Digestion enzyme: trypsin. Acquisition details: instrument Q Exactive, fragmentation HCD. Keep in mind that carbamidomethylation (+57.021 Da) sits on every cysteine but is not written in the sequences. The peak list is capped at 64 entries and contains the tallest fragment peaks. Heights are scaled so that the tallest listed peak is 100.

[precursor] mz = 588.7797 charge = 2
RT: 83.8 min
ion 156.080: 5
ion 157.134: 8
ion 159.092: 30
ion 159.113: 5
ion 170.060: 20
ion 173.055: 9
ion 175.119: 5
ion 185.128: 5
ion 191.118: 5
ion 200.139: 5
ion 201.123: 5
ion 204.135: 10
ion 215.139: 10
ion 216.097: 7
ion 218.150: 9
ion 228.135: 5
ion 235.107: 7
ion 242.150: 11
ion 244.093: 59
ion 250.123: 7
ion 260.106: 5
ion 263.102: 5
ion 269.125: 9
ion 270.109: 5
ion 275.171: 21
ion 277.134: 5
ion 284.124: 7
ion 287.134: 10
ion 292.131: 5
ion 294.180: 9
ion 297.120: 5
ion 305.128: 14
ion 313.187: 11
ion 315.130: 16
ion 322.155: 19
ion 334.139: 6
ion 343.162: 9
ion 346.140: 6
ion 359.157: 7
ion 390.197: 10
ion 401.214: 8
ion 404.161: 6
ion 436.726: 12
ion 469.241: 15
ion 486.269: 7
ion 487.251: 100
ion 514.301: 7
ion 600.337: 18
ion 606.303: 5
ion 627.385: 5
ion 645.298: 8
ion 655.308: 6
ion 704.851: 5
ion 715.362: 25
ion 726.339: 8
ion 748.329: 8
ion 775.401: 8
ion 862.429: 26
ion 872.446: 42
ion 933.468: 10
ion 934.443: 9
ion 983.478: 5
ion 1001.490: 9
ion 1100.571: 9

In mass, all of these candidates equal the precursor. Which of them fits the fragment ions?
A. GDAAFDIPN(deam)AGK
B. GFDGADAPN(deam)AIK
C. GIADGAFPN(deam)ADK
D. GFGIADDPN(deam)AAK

A, sequence GDAAFDIPN(deam)AGK.

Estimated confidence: very high, 99%
Fragment matches:
204.135	y2
275.171	y3
390.197	y4
487.251	y5
600.337	y6
715.362	y7
862.429	y8
933.468	y9
173.055	b2
244.093	b3
315.130	b4
297.120	b4-H2O
216.097	a3
287.134	a4
235.107	FD-CO internal
263.102	FD internal
284.124	PN(deam)A internal
334.139	AFD internal